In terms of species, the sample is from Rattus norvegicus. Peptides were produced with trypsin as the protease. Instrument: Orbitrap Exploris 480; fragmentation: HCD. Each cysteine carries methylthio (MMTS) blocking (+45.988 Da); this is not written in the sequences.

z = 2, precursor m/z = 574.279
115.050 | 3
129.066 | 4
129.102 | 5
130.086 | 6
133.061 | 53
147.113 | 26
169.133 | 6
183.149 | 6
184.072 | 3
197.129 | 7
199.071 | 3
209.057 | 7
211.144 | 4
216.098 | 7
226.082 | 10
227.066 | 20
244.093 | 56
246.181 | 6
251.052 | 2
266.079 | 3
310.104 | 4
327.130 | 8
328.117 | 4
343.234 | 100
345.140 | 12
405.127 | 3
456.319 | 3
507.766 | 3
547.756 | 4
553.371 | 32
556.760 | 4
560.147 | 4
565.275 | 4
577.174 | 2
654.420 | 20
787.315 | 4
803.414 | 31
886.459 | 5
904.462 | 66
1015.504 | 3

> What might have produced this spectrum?
DQTCTPIPVK
ID confidence: very high

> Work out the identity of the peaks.
y_3 343.234
y_8 904.462
b_2 244.093
y_5 553.371
y_7 803.414
y_1 147.113
y_6 654.420
b_2-NH3 227.066
b_3 345.140
b_2-H2O 226.082
b_3-H2O 327.130
int(PV) 197.129
a_2 216.098
y_1-NH3 130.086
int(PI-CO) 183.149
y_2 246.181
int(PV-CO) 169.133
y_1-H2O 129.102
y_8-H2O 886.459
b_3-NH3 328.117
b_7-H2O 787.315
int(PI) 211.144
p-H2O^2+ 565.275
y_9-NH3 1015.504
y_4 456.319
int(TC) 251.052
b_5-H2O 577.174

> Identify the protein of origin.
Dihydropyrimidinase (Dpys, Q63150), residues 480 to 489.